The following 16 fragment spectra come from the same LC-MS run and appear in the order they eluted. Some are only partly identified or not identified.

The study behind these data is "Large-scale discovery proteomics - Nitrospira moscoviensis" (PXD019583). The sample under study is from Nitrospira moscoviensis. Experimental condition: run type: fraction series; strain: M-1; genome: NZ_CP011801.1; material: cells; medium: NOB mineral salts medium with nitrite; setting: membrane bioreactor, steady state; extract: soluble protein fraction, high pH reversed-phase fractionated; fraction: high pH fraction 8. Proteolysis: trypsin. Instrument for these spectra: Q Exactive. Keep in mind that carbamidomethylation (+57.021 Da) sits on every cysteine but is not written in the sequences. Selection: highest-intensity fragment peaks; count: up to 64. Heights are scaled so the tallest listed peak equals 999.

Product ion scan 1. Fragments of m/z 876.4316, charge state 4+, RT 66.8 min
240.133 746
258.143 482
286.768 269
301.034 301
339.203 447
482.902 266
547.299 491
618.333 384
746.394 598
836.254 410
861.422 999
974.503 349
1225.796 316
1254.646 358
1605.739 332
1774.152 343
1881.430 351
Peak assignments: y5 at 547.299, y6 +A at 618.333, y7 +Q at 746.394, y8 +D at 861.422, y9 +I at 974.503, b3 +GVT at 258.143, b3-H2O at 240.133, b4-H2O at 339.203
Likeliest peptide: GVTVITPNHLEATQAAGVHGDDNQTIDQAGAMIR isolated at M+2, 45% / GVTVITPNHLEATQAAGVHGDDN[Deamidated]QTIDQAGAMIR isolated at M+1, 5% / GVTVITPN[Deamidated]HLEATQAAGVHGDDNQTIDQAGAMIR isolated at M+1, 5% / another sequence or form, 45%
Either deamidation, or the instrument picked a heavier isotope.

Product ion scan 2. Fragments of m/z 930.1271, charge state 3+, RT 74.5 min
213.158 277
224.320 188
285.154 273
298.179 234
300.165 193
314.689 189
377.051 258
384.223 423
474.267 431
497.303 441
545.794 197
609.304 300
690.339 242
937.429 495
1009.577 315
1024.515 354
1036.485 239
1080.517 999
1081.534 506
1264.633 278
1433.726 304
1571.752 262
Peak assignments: y4 at 474.267, y6 +TD at 690.339, y10 at 1080.517, y11++ +H at 609.304, b9 at 1009.577, y23-NH3++ at 1264.633
Likeliest peptide: ELLGRPVPFPEDGYHGGYITDVAER isolated at M+1, 60% / another sequence or form, 40%

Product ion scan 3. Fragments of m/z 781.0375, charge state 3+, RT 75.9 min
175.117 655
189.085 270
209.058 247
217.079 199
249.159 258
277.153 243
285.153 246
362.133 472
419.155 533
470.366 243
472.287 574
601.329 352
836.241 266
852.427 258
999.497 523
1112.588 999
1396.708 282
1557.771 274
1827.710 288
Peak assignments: y1 +R at 175.117, y4 +SPL at 472.287, y5 +E at 601.329, y7 +NH at 852.427, y8 +F at 999.497, y9 +L at 1112.588, y12 +NGI at 1396.708, b2 +ES at 217.079, b3-H2O at 362.133, b4-H2O at 419.155, a2 at 189.085, internal IY-CO at 249.159, internal IY at 277.153, internal NGI at 285.153
Likeliest peptide: ESYGIYACNGILFNHESPLR isolated at M+1, 85% / another sequence or form, 15%
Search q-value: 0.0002; Protein's organism: Nitrospira moscoviensis; Order not shown by the fragments: E1-S2, Y3-C8, N9-I11, N14-H15, S17-L19

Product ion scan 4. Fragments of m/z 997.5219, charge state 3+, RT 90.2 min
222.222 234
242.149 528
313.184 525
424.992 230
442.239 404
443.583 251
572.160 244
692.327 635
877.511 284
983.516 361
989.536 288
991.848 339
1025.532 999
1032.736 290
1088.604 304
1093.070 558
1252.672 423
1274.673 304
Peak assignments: y6 at 692.327, y23++ at 1274.673, b4 at 442.239, b10 at 1025.532, b20++ at 1093.070
Likeliest peptide: RAVDLINAGDPDRPPLIIEEIPFDDAK isolated at M+1, 60% / another sequence or form, 40%

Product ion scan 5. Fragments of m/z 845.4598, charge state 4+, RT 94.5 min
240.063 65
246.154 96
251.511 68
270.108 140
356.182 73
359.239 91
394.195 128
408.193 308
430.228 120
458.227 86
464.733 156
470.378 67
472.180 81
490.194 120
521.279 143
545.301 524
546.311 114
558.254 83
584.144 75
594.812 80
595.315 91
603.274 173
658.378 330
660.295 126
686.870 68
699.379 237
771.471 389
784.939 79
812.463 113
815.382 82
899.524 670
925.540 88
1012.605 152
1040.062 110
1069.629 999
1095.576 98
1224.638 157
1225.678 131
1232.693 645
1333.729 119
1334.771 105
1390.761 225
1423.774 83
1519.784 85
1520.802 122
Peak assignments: y6 at 699.379, y7 +I at 812.463, y8 +L at 925.540, y11 +PSD at 1224.638, y13 +AK at 1423.774, y23++ at 1225.678, b8 at 815.382, b8++ at 408.193, b9++ +I at 464.733, b10++ +L at 521.279, b11++ +F at 594.812, b13++ +IA at 686.870, b11++ iso1 at 595.315
Likeliest peptide: HGPVATDHILFIAAGAFHVAKPSDLIPELQGR isolated at M+1, 90%
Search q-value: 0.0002; Protein's organism: Nitrospira moscoviensis; Order not shown by the fragments: H1-H8, I12-A13, A14-V19, A20-K21, P22-D24, P27-R32

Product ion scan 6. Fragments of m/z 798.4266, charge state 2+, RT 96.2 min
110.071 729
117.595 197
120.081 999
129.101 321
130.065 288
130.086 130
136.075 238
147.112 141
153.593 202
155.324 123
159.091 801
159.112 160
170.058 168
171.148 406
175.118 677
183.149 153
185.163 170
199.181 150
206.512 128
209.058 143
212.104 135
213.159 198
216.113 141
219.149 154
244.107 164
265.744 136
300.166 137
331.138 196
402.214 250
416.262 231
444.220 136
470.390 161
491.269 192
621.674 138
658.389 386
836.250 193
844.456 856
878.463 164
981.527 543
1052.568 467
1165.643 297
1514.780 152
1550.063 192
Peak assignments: y1 +R at 175.118, y3 +QL at 416.262, y5 +LE at 658.389, y6 +W at 844.456, y7 +H at 981.527, y7++ at 491.269, y8 +A at 1052.568, y9 +L at 1165.643, a2 at 159.112, internal GW-CO at 216.113, internal GW at 244.107, internal SGW at 331.138, imm H at 110.071, imm W at 159.091
Likeliest peptide: VSGWLAHWLEQLR isolated at M+1, 99%
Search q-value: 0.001; Protein's organism: Nitrospira moscoviensis; Order not shown by the fragments: V1-W4, L9-E10, Q11-L12

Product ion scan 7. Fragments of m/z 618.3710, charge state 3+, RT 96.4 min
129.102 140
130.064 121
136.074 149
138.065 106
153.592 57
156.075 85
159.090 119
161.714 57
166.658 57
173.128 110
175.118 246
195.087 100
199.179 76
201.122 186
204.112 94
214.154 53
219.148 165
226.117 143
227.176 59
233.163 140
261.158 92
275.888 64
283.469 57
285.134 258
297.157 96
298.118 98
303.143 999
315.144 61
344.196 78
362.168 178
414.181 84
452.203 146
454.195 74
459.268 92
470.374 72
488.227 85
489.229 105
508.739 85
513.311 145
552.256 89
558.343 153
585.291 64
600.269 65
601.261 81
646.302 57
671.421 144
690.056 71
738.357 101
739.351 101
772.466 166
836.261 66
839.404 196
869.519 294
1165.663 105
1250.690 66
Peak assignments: y1 +R at 175.118, y4 +NGL at 459.268, y5 +V at 558.343, y6 +I at 671.421, y7 +T at 772.466, y8 +P at 869.519, y12 at 1165.663, b2 +LF at 261.158, b3-H2O at 344.196, a2 at 233.163, internal PGA at 226.117, internal PGAA at 297.157
Likeliest peptide: LFTVILPGAAPTIVNGLR isolated at M+1, 90%
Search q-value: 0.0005; Protein's organism: Nitrospira moscoviensis; Order not shown by the fragments: L1-F2, T3-L6, P7-A10, N15-L17

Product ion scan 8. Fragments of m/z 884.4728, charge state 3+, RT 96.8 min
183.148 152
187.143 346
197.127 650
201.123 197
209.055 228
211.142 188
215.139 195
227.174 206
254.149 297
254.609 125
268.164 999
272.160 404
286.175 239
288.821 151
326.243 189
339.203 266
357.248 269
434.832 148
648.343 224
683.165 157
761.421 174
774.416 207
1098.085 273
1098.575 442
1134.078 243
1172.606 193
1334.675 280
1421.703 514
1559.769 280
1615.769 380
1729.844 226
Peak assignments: y5 at 648.343, y6 +L at 761.421, y12 at 1334.675, y13 +S at 1421.703, y15 +GH at 1615.769, y20++ at 1098.085, b2 +LT at 215.139, b3 +A at 286.175, y10-H2O at 1172.606, b2-H2O at 197.127, b3-H2O at 268.164, a2 at 187.143, internal PL-CO at 183.148, internal TV at 201.123, internal PL at 211.142, internal TAV-H2O at 254.149, internal TAV at 272.160, internal PLQ at 339.203
Likeliest peptide: LTAVAPLQQIGHSSGTWAALWSTVR isolated at M+1, 55% / LTAVAPLQ[Deamidated]QIGHSSGTWAALWSTVR, 20% / LTAVAPLQQ[Deamidated]IGHSSGTWAALWSTVR, 15%
Either deamidation, or the instrument picked a heavier isotope.
Protein's organism: Nitrospira moscoviensis

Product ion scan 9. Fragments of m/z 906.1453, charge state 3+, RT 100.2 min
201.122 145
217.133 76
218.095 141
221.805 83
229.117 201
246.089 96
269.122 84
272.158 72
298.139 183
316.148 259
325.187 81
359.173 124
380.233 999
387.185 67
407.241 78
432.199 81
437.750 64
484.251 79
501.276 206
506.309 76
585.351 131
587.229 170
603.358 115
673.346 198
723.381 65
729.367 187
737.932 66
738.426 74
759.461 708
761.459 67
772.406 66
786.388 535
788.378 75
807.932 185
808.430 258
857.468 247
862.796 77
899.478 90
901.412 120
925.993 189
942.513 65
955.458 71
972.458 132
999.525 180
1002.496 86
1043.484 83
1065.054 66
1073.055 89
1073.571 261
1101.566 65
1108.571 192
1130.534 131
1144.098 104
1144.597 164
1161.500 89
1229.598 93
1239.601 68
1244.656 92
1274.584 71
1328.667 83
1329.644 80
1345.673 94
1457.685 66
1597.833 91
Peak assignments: y6 at 759.461, y6++ at 380.233, y7++ +D at 437.750, y12 at 1345.673, y12++ at 673.346, y15++ +GIV at 807.932, y16++ +V at 857.468, y17++ +H at 925.993, y18++ +F at 999.525, y19++ +F at 1073.055, y20++ +A at 1108.571, y21++ +A at 1144.098, b2 +LD at 229.117, b3 +S at 316.148, b9 at 1002.496, b10 +V at 1101.566, y10-NH3 at 1130.534, y12-NH3 at 1328.667, y15-NH3 at 1597.833, b3-H2O at 298.139, a2 at 201.122, a10 at 1073.571, internal SLA at 272.158, internal DSLA at 387.185, internal HVGI at 407.241, internal FFH at 432.199, internal PFALR at 585.351, internal PTGSED at 587.229, y15++ iso1 at 808.430, y21++ iso1 at 1144.597
Likeliest peptide: LDSLAAFFHVGIVPTGSEDPFALRR isolated at M+1, 99%
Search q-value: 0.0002; Protein's organism: Nitrospira moscoviensis; Order not shown by the fragments: L1-D2, G11-V13, P14-E18, P20-R25

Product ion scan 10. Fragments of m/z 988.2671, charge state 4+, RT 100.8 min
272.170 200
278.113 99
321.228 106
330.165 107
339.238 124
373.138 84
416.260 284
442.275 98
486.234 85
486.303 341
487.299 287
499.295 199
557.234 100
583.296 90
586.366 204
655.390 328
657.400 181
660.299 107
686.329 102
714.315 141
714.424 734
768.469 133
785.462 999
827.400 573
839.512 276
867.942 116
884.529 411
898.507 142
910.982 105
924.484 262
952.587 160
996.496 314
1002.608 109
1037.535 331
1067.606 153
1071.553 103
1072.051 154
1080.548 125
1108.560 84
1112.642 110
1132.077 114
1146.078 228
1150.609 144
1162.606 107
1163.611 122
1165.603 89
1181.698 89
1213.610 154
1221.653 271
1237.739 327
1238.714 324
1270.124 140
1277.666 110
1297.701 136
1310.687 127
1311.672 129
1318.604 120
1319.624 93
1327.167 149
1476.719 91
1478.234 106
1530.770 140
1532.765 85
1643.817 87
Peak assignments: y4 at 416.260, y5 +A at 487.299, y6 +V at 586.366, y7 +A at 657.400, y8 +G at 714.424, y9 +A at 785.462, y10 +V at 884.529, y12 +DL at 1112.642, y14 +NA at 1297.701, b6 at 714.315, b7 +I at 827.400, b9 +PI at 1037.535, b10 +I at 1150.609, b11 +A at 1221.653, b23++ at 1270.124, b27++ at 1476.719, b20-H2O++ at 1072.051, internal YN at 278.113
Likeliest peptide: LQGDHYIPIIAPIGTDREGNTYNINADLVAGAVAGALR isolated at M+1, 90%
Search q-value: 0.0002; Protein's organism: Nitrospira moscoviensis; Order not shown by the fragments: L1-Y6, P8-I9, P12-N23, N25-A26, G35-R38

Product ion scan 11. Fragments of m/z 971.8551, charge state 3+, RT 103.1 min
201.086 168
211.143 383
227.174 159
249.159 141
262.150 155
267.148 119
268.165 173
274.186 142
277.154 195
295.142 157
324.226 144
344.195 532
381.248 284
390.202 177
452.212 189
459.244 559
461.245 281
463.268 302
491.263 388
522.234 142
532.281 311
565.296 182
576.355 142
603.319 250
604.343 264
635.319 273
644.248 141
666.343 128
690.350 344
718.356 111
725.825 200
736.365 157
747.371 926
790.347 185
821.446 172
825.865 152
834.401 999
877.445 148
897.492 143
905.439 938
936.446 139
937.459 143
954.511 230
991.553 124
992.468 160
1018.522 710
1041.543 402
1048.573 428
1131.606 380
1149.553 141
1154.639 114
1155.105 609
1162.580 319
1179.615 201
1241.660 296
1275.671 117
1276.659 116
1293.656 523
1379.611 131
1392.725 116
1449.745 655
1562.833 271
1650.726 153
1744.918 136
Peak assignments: y3 +HFR at 459.244, y7 at 897.492, y8 +G at 954.511, y9 +S at 1041.543, y11 +SI at 1241.660, y16 at 1744.918, y21++ at 1155.105, b3 +PVF at 344.195, b4 +F at 491.263, b5 +L at 604.343, y23-NH3++ at 1276.659, a4 at 463.268, a5 at 576.355, internal GPL at 268.165, internal PLL at 324.226, internal GPLL at 381.248, internal PPEQ at 452.212, internal PPEQL at 565.296, internal PPEQLT at 666.343
Likeliest peptide: PVFFLPPEQLTTSTLSISGPLLDHFR isolated at M+1, 90%
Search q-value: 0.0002; Protein's organism: Nitrospira moscoviensis; Order not shown by the fragments: P1-F3, P6-L10, T11-L15, S16-I17, P20-D23, H24-R26

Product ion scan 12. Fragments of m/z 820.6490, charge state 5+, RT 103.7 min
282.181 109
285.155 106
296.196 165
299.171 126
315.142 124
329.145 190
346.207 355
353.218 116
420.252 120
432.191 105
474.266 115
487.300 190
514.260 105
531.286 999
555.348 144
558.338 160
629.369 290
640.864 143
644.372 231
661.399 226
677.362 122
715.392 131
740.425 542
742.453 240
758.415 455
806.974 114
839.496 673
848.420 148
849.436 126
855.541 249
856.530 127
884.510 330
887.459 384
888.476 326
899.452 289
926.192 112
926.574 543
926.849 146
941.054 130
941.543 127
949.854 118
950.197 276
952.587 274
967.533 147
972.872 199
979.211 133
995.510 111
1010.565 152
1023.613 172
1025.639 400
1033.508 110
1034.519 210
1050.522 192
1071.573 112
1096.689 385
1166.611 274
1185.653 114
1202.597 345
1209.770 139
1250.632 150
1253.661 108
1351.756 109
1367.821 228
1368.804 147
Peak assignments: y3 +AQK at 346.207, y4 +Q at 474.266, y5 +G at 531.286, y6 +L at 644.372, y7 +N at 758.415, y8 +E at 887.459, y9 +Y at 1050.522, y11 +SL at 1250.632, b5 at 555.348, b7 +AN at 740.425, b8 +V at 839.496, b8++ at 420.252, b9 +I at 952.587, b10 +A at 1023.613, b12++ +QE at 640.864, b13 +A at 1351.756, b25+++ at 888.476, b26+++ +I at 926.192, b27+++ +A at 949.854, y5-NH3 at 514.260, y9-NH3 at 1033.508, y18-NH3++ at 995.510, b3-NH3 at 296.196, internal ANV at 285.155, internal QLG at 299.171, internal AQE at 329.145, y9-NH3 iso1 at 1034.519
Likeliest peptide: KLALEANVIAQEAQLGQLLSHLHANIASLYENLGQAQK isolated at M+2, 70% / KLALEANVIAQEAQLGQLLSHLHAN[Deamidated]IASLYENLGQAQK isolated at M+1, 15% / another sequence or form, 15%
Either deamidation, or the instrument picked a heavier isotope.
Protein's organism: Nitrospira moscoviensis

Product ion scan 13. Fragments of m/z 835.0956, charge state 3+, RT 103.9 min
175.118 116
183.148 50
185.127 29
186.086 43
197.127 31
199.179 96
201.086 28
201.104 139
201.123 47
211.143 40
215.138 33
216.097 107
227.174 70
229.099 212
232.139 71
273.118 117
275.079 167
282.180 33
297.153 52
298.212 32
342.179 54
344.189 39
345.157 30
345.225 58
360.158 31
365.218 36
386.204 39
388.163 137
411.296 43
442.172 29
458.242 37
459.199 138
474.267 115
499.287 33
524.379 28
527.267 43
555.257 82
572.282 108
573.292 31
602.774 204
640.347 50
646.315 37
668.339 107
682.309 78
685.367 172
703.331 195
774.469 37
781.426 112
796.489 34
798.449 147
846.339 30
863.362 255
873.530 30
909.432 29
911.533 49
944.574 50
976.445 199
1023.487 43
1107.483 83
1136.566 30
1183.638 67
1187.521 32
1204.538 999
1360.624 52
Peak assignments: y1 +R at 175.118, y2 +G at 232.139, y3 +I at 345.225, y4 +E at 474.267, y6 +GD at 646.315, y7 +G at 703.331, y8 +C at 863.362, y9 +L at 976.445, b2 +NC at 275.079, b3 +L at 388.163, b4 +A at 459.199, b5 +L at 572.282, b6 +L at 685.367, b7 +L at 798.449, b8 +L at 911.533, b11 +SQG at 1183.638, y8-NH3 at 846.339, b4-NH3 at 442.172, b5-NH3 at 555.257, b6-NH3 at 668.339, b7-NH3 at 781.426, internal LA at 185.127, internal QG at 186.086, internal VP at 197.127, internal LL-CO at 199.179, internal LS at 201.123, internal SQ at 216.097, internal LL at 227.174, internal SQG at 273.118, internal LAL at 298.212, internal CLA at 345.157, internal LSQG at 386.204, internal LALL at 411.296, internal CLAL at 458.242
Likeliest peptide: NCLALLLLSQGVPM[Oxidation]LCGGDEIGR isolated at M+1, 75% / NCLALLLLSQGVP[Oxidation]MLCGGDEIGR isolated at M+1, 10%
Localization is not certain.
Protein's organism: Nitrospira moscoviensis

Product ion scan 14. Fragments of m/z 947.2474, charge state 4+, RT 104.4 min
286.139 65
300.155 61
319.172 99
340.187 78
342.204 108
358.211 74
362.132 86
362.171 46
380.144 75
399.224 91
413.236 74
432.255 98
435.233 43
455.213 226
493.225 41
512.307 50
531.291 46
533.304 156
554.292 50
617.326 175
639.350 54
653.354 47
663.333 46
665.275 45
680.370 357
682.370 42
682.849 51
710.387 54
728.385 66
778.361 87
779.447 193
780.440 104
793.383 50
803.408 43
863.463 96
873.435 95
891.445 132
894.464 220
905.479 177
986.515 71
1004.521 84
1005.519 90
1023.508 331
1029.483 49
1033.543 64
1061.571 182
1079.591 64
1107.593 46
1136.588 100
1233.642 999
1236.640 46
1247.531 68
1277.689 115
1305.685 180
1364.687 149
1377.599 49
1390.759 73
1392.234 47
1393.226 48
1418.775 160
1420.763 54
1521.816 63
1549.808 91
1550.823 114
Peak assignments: none
Likeliest peptide: no reliable match

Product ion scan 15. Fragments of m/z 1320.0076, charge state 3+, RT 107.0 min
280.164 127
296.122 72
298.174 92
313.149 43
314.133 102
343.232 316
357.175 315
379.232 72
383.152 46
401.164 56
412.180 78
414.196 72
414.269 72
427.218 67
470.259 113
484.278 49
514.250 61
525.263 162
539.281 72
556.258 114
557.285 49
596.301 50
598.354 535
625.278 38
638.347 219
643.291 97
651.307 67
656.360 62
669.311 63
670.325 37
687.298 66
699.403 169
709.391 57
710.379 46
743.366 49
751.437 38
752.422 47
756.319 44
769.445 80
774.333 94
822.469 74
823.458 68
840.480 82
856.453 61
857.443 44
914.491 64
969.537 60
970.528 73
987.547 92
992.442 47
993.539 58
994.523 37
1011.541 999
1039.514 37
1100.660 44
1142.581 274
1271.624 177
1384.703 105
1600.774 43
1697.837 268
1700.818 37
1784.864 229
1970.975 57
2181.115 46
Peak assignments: y3 +PVK at 343.232, y4 +A at 414.269, y6 +PS at 598.354, y7 +T at 699.403, y9 +SQ at 914.491, y10 +P at 1011.541, y11 +M at 1142.581, y12 +E at 1271.624, y13 +L at 1384.703, y15 +SE at 1600.774, y16 +P at 1697.837, y17 +S at 1784.864, y19 +SV at 1970.975, y21 +PI at 2181.115, b3 +NEI at 357.175, b4 +L at 470.259, b5 +S at 557.285, b6 +V at 656.360, b7 +I at 769.445, b8 +A at 840.480, b9 +F at 987.547, y5-NH3 at 484.278, y10-H2O at 993.539, y10-NH3 at 994.523, b5-H2O at 539.281, b6-H2O at 638.347, b7-H2O at 751.437, b7-NH3 at 752.422, b8-H2O at 822.469, b8-NH3 at 823.458, b9-H2O at 969.537, b9-NH3 at 970.528, internal PIS-H2O at 280.164, internal PSE-H2O at 296.122, internal PIS at 298.174, internal PSQ at 313.149, internal PSE at 314.133, internal SPSE at 401.164, internal PSQT at 414.196, internal EPIS at 427.218, internal PSELE at 556.258, internal PSELEM at 687.298
Likeliest peptide: NEILSVIAFLQQM[Oxidation]SGEPISVSPSELEMPSQTPSAPVK isolated at M+1, 85% / another sequence or form, 15%
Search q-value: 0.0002; Protein's organism: Nitrospira moscoviensis; Order not shown by the fragments: N1-I3, L10-E16, P17-I18, S19-V20, S23-E24, S29-Q30, P32-S33, P35-K37

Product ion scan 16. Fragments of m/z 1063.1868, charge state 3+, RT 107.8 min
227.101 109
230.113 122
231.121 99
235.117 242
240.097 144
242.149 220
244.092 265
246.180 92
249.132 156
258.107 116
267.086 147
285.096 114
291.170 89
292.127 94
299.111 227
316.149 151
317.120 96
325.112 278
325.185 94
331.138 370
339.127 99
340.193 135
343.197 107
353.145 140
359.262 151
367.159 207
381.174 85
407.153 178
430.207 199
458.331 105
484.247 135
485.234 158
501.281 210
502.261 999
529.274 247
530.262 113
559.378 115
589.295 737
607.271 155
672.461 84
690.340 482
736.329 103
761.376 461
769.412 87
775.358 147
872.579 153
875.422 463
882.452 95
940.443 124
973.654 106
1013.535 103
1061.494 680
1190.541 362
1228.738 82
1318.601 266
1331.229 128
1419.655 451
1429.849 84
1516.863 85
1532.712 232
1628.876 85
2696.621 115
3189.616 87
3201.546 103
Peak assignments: y4 at 502.261, y5 +S at 589.295, y6 +T at 690.340, y7 +A at 761.376, y8 +N at 875.422, y9 +W at 1061.494, y10 +E at 1190.541, y11 +Q at 1318.601, y12 +T at 1419.655, y13 +L at 1532.712, b3 +SLD at 316.149, b5 +QY at 607.271, b8 +FSV at 940.443, y4-H2O at 484.247, y4-NH3 at 485.234, b6-H2O at 736.329, internal TQ at 230.113, internal QE-H2O at 240.097, internal IQ at 242.149, internal DQ at 244.092, internal QE at 258.107, internal QY at 292.127, internal TIQ-H2O at 325.185, internal TIQ at 343.197, internal DQY at 407.153
Likeliest peptide: SLDQYFSVASTTIQLLTQEWNATSPTER isolated at M+1, 90%
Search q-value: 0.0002; Protein's organism: Nitrospira moscoviensis; Order not shown by the fragments: S1-D3, Q4-Y5, F6-V8, A9-L15, P25-R28